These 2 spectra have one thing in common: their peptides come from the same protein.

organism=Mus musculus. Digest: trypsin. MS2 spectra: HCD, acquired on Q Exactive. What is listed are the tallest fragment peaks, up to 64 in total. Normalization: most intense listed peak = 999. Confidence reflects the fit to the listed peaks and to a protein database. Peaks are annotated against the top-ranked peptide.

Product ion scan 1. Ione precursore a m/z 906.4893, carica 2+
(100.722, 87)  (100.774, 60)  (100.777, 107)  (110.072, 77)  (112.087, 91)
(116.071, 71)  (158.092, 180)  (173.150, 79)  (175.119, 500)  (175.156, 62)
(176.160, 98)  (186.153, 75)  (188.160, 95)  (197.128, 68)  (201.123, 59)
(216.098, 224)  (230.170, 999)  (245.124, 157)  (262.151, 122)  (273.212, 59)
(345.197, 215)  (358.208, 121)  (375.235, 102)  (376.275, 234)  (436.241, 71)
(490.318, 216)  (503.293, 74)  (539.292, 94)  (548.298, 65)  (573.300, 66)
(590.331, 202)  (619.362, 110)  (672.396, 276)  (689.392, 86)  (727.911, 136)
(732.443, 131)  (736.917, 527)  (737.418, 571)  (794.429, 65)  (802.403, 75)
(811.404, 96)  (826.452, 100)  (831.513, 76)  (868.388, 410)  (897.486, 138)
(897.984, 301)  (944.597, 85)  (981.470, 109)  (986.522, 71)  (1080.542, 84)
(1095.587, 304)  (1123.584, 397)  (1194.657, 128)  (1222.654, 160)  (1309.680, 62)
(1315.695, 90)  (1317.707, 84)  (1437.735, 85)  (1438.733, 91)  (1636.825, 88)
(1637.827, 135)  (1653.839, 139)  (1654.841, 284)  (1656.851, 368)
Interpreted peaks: 230.170 -> intact tag, 345.197 -> b1, 376.275 -> y1, 490.318 -> y2, 619.362 -> y3, 732.443 -> y4, 831.513 -> y5, 868.388 -> b6, 897.486 -> precursor-H2O 2+, 897.984 -> precursor-NH3 2+, 944.597 -> y6, 981.470 -> b7, 1080.542 -> b8
Sequence: [TMT6plex]-DSGTYDLVLENK[TMT6plex]
Certainty: 99%

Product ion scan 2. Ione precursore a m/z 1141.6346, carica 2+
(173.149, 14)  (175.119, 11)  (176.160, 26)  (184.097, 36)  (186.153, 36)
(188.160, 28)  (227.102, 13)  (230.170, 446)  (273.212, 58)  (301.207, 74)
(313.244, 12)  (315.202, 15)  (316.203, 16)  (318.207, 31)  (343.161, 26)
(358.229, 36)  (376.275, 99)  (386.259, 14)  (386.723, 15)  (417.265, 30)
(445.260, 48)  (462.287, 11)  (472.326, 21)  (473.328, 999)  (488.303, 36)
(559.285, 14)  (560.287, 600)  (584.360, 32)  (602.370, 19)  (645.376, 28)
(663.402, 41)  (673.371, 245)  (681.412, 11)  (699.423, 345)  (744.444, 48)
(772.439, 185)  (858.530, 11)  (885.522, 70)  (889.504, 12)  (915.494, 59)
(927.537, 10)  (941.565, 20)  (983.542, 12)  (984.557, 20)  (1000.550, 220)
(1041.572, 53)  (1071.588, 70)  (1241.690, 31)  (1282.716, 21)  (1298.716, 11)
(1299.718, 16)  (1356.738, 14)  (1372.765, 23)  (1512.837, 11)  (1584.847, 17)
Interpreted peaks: 227.102 -> int. PE, 230.170 -> intact tag, 273.212 -> a1, 301.207 -> b1, 343.161 -> int. GGK[Succinyl], 358.229 -> b2, 376.275 -> y1, 417.265 -> a3, 445.260 -> b3, 473.328 -> y2, 560.287 -> b4, 584.360 -> y3-H2O, 602.370 -> y3, 645.376 -> a5, 673.371 -> b5, 681.412 -> y4-H2O, 699.423 -> y4, 744.444 -> a6, 772.439 -> b6, 885.522 -> b7, 927.537 -> y5, 984.557 -> y6, 1000.550 -> b8, 1041.572 -> y7, 1071.588 -> b9, 1241.690 -> b11, 1282.716 -> y10, 1298.716 -> b12, 1299.718 -> b12 iso1
Sequence: [TMT6plex]-AGSDLVLDAAVGGK[Succinyl]PEPK[TMT6plex]
Certainty: 90%

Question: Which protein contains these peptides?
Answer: Titin (Ttn, A2ASS6).